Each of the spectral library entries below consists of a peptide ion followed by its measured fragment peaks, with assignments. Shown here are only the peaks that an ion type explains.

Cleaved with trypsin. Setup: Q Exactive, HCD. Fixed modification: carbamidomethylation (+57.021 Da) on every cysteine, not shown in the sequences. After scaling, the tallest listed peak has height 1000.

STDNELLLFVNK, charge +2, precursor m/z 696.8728
#1 [120.081]=325 <imm F>
#2 [129.102]=571 <y1-H2O>
#3 [130.086]=205 <y1-NH3>
#4 [147.113]=353 <y1>
#5 [161.092]=442 <a2>
#6 [171.076]=384 <b2-H2O>
#7 [189.087]=397 <b2>
#8 [199.180]=106 <internal LL-CO>
#9 [214.118]=102 <internal VN>
#10 [219.149]=120 <internal FV-CO>
#11 [227.175]=219 <internal LL>
#12 [230.077]=180 <internal DN>
#13 [243.145]=110 <y2-H2O>
#14 [244.092]=173 <internal NE>
#15 [244.129]=249 <y2-NH3>
#16 [247.144]=110 <internal FV>
#17 [261.155]=1000 <y2>
#18 [286.103]=199 <b3-H2O>
#19 [340.259]=92 <internal LLL>
#20 [357.176]=109 <internal NEL>
#21 [359.119]=196 <internal DNE>
#22 [360.224]=471 <y3>
#23 [374.243]=166 <internal LLF>
#24 [401.129]=111 <b4-NH3>
#25 [507.292]=632 <y4>
#26 [530.172]=187 <b5-NH3>
#27 [547.199]=145 <b5>
#28 [620.376]=385 <y5>
#29 [733.460]=330 <y6>
#30 [846.543]=232 <y7>
Match confidence: 0.99

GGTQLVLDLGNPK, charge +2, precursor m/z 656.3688
#1 [101.071]=628 <imm Q>
#2 [129.102]=945 <y1-H2O>
#3 [130.086]=241 <y1-NH3>
#4 [147.113]=502 <y1>
#5 [198.087]=486 <b3-H2O>
#6 [201.123]=220 <internal LD-CO>
#7 [212.103]=425 <internal NP>
#8 [216.098]=261 <b3>
#9 [226.155]=268 <y2-H2O>
#10 [229.118]=158 <internal LD>
#11 [230.113]=308 <internal TQ>
#12 [244.165]=1000 <y2>
#13 [269.124]=153 <internal GNP>
#14 [326.146]=455 <b4-H2O>
#15 [358.208]=219 <y3>
#16 [398.203]=165 <y4-NH3>
#17 [415.229]=319 <y4>
#18 [457.240]=177 <b5>
#19 [528.314]=549 <y5>
#20 [643.340]=429 <y6>
#21 [756.424]=780 <y7>
#22 [855.492]=777 <y8>
#23 [968.577]=415 <y9>
Match confidence: 0.99